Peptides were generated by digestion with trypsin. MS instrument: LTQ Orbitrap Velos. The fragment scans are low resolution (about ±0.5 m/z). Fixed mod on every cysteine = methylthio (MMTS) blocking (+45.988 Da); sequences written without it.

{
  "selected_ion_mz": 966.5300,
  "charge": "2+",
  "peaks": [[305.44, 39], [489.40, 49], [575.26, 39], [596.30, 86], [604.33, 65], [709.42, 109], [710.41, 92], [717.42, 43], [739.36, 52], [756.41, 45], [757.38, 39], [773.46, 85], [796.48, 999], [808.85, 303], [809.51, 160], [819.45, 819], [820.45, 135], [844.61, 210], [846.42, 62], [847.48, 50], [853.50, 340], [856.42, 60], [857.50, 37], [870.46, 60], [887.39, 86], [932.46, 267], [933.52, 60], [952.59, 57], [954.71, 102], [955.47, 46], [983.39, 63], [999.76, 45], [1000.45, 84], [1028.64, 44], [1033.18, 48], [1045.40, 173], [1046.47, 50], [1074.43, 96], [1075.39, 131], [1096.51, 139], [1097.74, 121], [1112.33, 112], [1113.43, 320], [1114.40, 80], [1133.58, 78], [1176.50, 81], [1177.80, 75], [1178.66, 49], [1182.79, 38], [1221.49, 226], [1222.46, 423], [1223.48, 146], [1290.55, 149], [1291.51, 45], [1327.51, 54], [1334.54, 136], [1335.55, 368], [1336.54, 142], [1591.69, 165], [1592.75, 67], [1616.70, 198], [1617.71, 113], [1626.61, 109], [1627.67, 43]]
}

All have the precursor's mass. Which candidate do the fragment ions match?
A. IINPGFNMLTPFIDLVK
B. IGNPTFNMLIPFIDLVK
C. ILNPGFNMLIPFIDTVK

C, sequence ILNPGFNMLIPFIDTVK. b and y ion matches: 10 for A, 0 for B and 13 for C.

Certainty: 0.90
Assigned peaks:
- y5, 575.26
- b7, 756.41
- y14^2, 796.48
- y7, 819.45
- y7 iso1, 820.45
- y15^2, 853.50
- b8, 887.39
- y8, 932.46
- y8 iso1, 933.52
- b9-NH3, 983.39
- b9, 1000.45
- y9, 1045.40
- y9 iso1, 1046.47
- b10-NH3, 1096.51
- b10, 1113.43
- b10 iso1, 1114.40
- y10, 1176.50
- y11, 1290.55
- y11 iso1, 1291.51
- y14, 1591.69
- y14 iso1, 1592.75